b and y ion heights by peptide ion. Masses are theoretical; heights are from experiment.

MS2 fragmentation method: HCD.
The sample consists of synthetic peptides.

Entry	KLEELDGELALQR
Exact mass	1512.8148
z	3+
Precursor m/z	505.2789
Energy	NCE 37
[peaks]
{175.119, 25} [y(1)]
{208.634, 2} [y(3)(2+)]
{242.186, 4} [b(2)]
{300.695, 1} [y(5)(2+)]
{303.178, 24} [y(2)]
{371.229, 5} [b(3)]
{416.262, 56} [y(3)]
{487.299, 100} [y(4)]
{500.271, 9} [b(4)]
{600.383, 36} [y(5)]
{606.330, 1} [b(11)(2+)]
{613.356, 10} [b(5)]
{728.383, 9} [b(6)]
{785.404, 8} [b(7)]
{786.447, 6} [y(7)]
{901.474, 1} [y(8)]
{914.447, 24} [b(8)]
{1027.531, 4} [b(9)]
{1098.568, 1} [b(10)]
END

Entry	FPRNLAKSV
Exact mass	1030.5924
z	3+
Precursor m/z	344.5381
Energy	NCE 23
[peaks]
{118.086, 2} [y(1)]
{201.118, 1} [b(3)(2+)]
{205.118, 10} [y(2)]
{245.128, 1} [b(2)]
{258.140, 1} [b(4)(2+)]
{259.171, 1} [y(5)(2+)]
{314.682, 1} [b(5)(2+)]
{316.192, 1} [y(6)(2+)]
{333.213, 4} [y(3)]
{394.243, 6} [y(7)(2+)]
{401.230, 1} [b(3)]
{404.250, 5} [y(4)]
{414.248, 1} [b(7)(2+)]
{442.769, 100} [y(8)(2+)]
{457.764, 2} [b(8)(2+)]
{515.273, 3} [b(4)]
{517.334, 1} [y(5)]
{628.357, 1} [b(5)]
{631.377, 1} [y(6)]
{699.394, 4} [b(6)]
END

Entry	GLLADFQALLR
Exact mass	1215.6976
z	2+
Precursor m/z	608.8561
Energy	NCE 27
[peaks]
{171.113, 36} [b(2)]
{175.119, 13} [y(1)]
{284.197, 69} [b(3)]
{288.203, 16} [y(2)]
{300.695, 1} [y(5)(2+)]
{355.234, 14} [b(4)]
{374.229, 2} [y(6)(2+)]
{401.287, 12} [y(3)]
{431.743, 2} [y(7)(2+)]
{467.261, 2} [y(8)(2+)]
{470.261, 6} [b(5)]
{472.324, 25} [y(4)]
{523.803, 32} [y(9)(2+)]
{580.345, 1} [y(10)(2+)]
{600.383, 28} [y(5)]
{617.329, 3} [b(6)]
{745.388, 2} [b(7)]
{747.451, 38} [y(6)]
{816.425, 2} [b(8)]
{862.478, 90} [y(7)]
{929.509, 2} [b(9)]
{933.515, 100} [y(8)]
{1042.593, 1} [b(10)]
{1046.599, 23} [y(9)]
END

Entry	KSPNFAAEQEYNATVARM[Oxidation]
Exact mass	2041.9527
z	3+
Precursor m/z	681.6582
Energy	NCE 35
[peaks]
{157.097, 3} [b(3)(2+)]
{166.053, 100} [y(1)]
{216.134, 12} [b(2)]
{246.634, 2} [y(4)(2+)]
{297.157, 3} [y(5)(2+)]
{322.154, 10} [y(2)]
{323.171, 11} [b(6)(2+)]
{358.690, 5} [b(7)(2+)]
{393.191, 50} [y(3)]
{423.211, 7} [b(8)(2+)]
{427.230, 8} [b(4)]
{487.241, 4} [b(9)(2+)]
{492.260, 44} [y(4)]
{551.762, 9} [b(10)(2+)]
{574.298, 15} [b(5)]
{593.308, 74} [y(5)]
{645.336, 22} [b(6)]
{664.345, 55} [y(6)]
{716.373, 36} [b(7)]
{725.833, 5} [b(13)(2+)]
{778.388, 50} [y(7)]
{845.415, 26} [b(8)]
{941.451, 18} [y(8)]
{973.474, 16} [b(9)]
{1070.494, 7} [y(9)]
{1102.516, 23} [b(10)]
END

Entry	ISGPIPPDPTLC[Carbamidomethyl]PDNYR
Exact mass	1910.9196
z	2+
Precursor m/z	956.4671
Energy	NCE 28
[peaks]
{175.119, 1} [y(1)]
{338.182, 1} [y(2)]
{355.198, 14} [b(4)]
{452.225, 3} [y(3)]
{468.282, 13} [b(5)]
{565.334, 1} [b(6)]
{664.305, 6} [y(5)]
{674.304, 1} [y(11)(2+)]
{722.830, 100} [y(12)(2+)]
{777.414, 3} [b(8)]
{824.336, 5} [y(6)]
{827.898, 1} [y(14)(2+)]
{856.409, 7} [y(15)(2+)]
{1088.599, 1} [b(11)]
{1135.520, 15} [y(9)]
{1250.547, 1} [y(10)]
{1347.600, 6} [y(11)]
{1444.653, 27} [y(12)]
END

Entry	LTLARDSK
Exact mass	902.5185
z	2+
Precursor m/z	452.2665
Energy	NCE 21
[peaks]
{147.113, 30} [y(1)]
{215.139, 19} [b(2)]
{234.145, 86} [y(2)]
{345.201, 16} [y(6)(2+)]
{395.725, 19} [y(7)(2+)]
{505.273, 5} [y(4)]
{576.310, 19} [y(5)]
{670.388, 94} [b(6)]
{689.394, 100} [y(6)]
{790.442, 17} [y(7)]
END

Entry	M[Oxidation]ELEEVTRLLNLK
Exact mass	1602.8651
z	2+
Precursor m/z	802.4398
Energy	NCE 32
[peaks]
{147.113, 50} [y(1)]
{260.197, 66} [y(2)]
{277.085, 100} [b(2)]
{374.240, 62} [y(3)]
{390.169, 93} [b(3)]
{487.324, 28} [y(4)]
{502.740, 38} [b(8)(2+)]
{519.212, 24} [b(4)]
{543.338, 6} [y(9)(2+)]
{559.282, 31} [b(9)(2+)]
{600.408, 15} [y(5)]
{607.859, 11} [y(10)(2+)]
{615.824, 6} [b(10)(2+)]
{648.255, 18} [b(5)]
{664.401, 75} [y(11)(2+)]
{672.845, 30} [b(11)(2+)]
{728.922, 6} [y(12)(2+)]
{756.509, 18} [y(6)]
{857.557, 66} [y(7)]
{956.625, 49} [y(8)]
{1004.472, 14} [b(8)]
{1085.668, 79} [y(9)]
{1117.556, 22} [b(9)]
{1214.710, 89} [y(10)]
{1230.640, 40} [b(10)]
{1327.794, 57} [y(11)]
{1344.683, 29} [b(11)]
{1456.837, 4} [y(12)]
{1457.767, 15} [b(12)]
END

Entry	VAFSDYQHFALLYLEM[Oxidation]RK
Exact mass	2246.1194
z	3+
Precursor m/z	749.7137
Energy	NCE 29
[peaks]
{147.113, 22} [y(1)]
{171.113, 40} [b(2)]
{318.181, 11} [b(3)]
{428.223, 8} [y(6)(2+)]
{450.249, 6} [y(3)]
{579.292, 12} [y(4)]
{692.376, 19} [y(5)]
{718.890, 34} [y(11)(2+)]
{782.919, 14} [y(12)(2+)]
{855.439, 24} [y(6)]
{864.451, 35} [y(13)(2+)]
{921.964, 34} [y(14)(2+)]
{965.480, 91} [y(15)(2+)]
{968.523, 9} [y(7)]
{1039.014, 100} [y(16)(2+)]
{1074.533, 33} [y(17)(2+)]
{1152.645, 11} [y(9)]
{1299.713, 11} [y(10)]
{1555.758, 6} [b(13)]
END

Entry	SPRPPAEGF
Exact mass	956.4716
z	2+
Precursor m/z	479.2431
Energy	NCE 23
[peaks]
{166.086, 90} [y(1)]
{223.108, 83} [y(2)]
{341.193, 21} [b(3)]
{352.150, 8} [y(3)]
{368.193, 16} [b(7)(2+)]
{396.704, 47} [b(8)(2+)]
{435.727, 8} [y(8)(2+)]
{606.336, 32} [b(6)]
{617.293, 21} [y(6)]
{735.378, 100} [b(7)]
{773.394, 5} [y(7)]
{792.400, 75} [b(8)]
END

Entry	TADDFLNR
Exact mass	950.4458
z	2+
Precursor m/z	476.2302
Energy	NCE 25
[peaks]
{173.092, 57} [b(2)]
{175.119, 3} [y(1)]
{275.161, 1} [y(4)(2+)]
{288.119, 10} [b(3)]
{289.162, 9} [y(2)]
{332.674, 1} [y(5)(2+)]
{390.188, 1} [y(6)(2+)]
{402.246, 17} [y(3)]
{403.146, 4} [b(4)]
{425.706, 2} [y(7)(2+)]
{549.314, 21} [y(4)]
{550.214, 1} [b(5)]
{663.298, 1} [b(6)]
{664.341, 22} [y(5)]
{777.341, 1} [b(7)]
{779.368, 100} [y(6)]
{850.405, 12} [y(7)]
END